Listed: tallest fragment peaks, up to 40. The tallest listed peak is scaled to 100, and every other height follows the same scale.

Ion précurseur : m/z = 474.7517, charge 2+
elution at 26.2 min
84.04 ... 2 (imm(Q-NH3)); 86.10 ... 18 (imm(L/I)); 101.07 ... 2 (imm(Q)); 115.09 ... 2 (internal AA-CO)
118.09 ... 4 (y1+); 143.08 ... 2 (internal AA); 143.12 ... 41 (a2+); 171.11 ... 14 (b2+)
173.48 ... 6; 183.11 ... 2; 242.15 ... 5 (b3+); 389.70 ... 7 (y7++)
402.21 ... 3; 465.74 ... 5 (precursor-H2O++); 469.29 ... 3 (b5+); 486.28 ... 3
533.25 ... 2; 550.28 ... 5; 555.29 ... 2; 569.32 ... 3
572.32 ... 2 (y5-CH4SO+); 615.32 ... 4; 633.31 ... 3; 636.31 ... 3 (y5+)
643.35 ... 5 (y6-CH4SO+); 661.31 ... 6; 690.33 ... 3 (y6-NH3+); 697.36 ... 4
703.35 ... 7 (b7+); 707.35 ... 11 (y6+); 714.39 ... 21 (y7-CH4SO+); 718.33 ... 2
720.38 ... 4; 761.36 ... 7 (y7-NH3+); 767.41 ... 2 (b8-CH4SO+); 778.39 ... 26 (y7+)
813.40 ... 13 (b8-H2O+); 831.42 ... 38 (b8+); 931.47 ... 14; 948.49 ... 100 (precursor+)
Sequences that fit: {"GLAARM(+15.99)SQV": 0.99}
PTMs: oxidation on M6; Monoisotopic mass: 947.4859 Da; Precursor mass error: +3.2 ppm; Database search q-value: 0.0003; From protein: Serine/arginine repetitive matrix protein 2 (SRRM2, Q9UQ35); Taxon: Homo sapiens

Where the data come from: The analysed material came from Homo sapiens. Experimental condition: run type: fraction series; strain: SK-N-MC expressing HLA-A*02:01; material: cells; health: Ewing sarcoma; treatment: untreated; extract: HLA class I peptides (bb7.2 immunoprecipitation); fraction: 6. Enzyme: none (no digestion step). MS used: Orbitrap Fusion.